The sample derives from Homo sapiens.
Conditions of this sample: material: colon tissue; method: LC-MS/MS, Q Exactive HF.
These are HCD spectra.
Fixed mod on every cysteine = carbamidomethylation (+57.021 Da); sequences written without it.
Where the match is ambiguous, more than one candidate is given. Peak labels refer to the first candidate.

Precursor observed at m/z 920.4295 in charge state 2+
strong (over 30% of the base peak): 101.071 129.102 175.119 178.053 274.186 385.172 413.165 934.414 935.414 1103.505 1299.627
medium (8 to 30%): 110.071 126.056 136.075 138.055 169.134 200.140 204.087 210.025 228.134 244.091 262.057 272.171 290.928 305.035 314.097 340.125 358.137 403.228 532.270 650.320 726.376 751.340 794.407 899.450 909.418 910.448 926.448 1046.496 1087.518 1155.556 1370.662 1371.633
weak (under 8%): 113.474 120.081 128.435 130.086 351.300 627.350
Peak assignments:
  175.119 y(1)
  274.186 y(2)
  403.228 y(3)
  532.270 y(4)
  794.407 y(6)
  1103.505 y(9)
  1299.627 y(11)
  650.320 y(11)^2
  314.097 b(3)
  413.165 b(4)
  385.172 a(4)
  200.140 internal VQ-CO
  228.134 internal VQ
  101.071 imm. Q
  110.071 imm. H
  136.075 imm. Y
Best candidate: (-17.03)-QSDVQPVGHDYVEEVR (near certain)
Molecular formula: C79H118N22O29 | Error: +0.5 ppm | Share of listed intensity explained: 54% | Bond coverage: 9 of 15 | Source protein: Zinc finger RNA-binding protein (ZFR, Q96KR1) | Residues: 558-573 | Organism: Homo sapiens | Measured neutral mass: 1838.844 Da | Stretches of unproven order: Q1-D3, P6-V7, G8-D10, Y11-V12